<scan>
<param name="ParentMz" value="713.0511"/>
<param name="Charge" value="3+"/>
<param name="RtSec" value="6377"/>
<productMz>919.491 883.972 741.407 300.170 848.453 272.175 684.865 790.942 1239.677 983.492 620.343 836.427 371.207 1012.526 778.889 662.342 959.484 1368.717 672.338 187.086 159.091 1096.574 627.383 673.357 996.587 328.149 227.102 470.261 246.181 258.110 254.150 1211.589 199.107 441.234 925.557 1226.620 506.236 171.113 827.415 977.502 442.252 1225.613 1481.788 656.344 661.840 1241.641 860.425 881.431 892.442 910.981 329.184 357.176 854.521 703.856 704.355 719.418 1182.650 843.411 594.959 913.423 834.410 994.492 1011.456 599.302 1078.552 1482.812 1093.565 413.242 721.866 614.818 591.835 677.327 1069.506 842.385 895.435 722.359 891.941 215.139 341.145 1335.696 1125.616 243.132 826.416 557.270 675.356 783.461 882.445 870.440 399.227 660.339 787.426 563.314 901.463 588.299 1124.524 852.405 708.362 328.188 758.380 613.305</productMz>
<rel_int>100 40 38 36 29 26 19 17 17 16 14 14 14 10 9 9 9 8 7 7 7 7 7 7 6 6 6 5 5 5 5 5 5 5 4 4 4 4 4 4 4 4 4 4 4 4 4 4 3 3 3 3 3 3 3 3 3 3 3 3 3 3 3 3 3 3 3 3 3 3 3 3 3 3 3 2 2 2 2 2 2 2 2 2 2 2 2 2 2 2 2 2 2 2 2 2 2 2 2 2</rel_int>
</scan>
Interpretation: LWAADVLEGGEAAARPGQVVK (prob. 0.99)
Molecular formula: C95H153N27O29 | Monoisotopic mass: 2136.1328 Da | Taxon: [Clostridium] asparagiforme | Neutral mass: 2136.131 Da | Residues the ladder does not order: G10-E11, A14-R15, P16-V19, V20-K21
Fragment annotation: imm W (159.091) | int LE-CO (215.139) | int LE (243.132) | y2 (246.181) | int AAD (258.110) | a2 (272.175) | b2 (300.170) | int DVL (328.188) | int AADV (357.176) | b3 (371.207) | b5 (557.270) | y12++ (591.835) | y13++ (620.343) | y6 (627.383) | b6 (656.344) | y20+++ (675.356) | y14++ (684.865) | y15++ (741.407) | y16++ (790.942) | y17++ (848.453) | y8 (854.521) | y18++ (883.972) | y19-NH3++ (910.981) | y19++ (919.491) | y9 (925.557) | b10-H2O (994.492) | y10 (996.587) | y12 (1182.650) | y13 (1239.677) | y14 (1368.717)

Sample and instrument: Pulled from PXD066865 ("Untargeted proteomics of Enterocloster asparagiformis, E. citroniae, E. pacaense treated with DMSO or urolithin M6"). Conditions of this sample: material: cell lysate; treatment: vehicle (DMSO); time: 4 h. The proteins had been digested by trypsin. The mass spectrometer used for acquisition was Orbitrap Fusion.